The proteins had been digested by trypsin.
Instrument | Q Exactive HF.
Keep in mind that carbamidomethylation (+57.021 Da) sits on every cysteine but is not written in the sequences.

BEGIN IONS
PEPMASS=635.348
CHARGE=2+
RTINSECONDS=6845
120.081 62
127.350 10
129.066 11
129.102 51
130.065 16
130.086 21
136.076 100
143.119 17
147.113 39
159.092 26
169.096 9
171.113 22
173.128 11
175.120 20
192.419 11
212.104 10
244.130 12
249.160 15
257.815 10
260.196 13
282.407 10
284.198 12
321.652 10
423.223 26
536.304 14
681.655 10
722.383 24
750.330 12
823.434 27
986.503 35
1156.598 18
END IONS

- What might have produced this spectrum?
  #1 LGIYTWLFEK (0.99)

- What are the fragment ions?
  - y1, 147.113
- y3, 423.223
- y4, 536.304
- y5, 722.383
- y6, 823.434
- y7, 986.503
- y9, 1156.598
- b2, 171.113
- b3, 284.198
- y1-18, 129.102
- y1-17, 130.086
- a2, 143.119
- imm F, 120.081
- imm Y, 136.076
- imm W, 159.092

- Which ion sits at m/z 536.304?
  Peak at m/z 536.304, assigned y4: the last 4 residues (LFEK), charge 1+.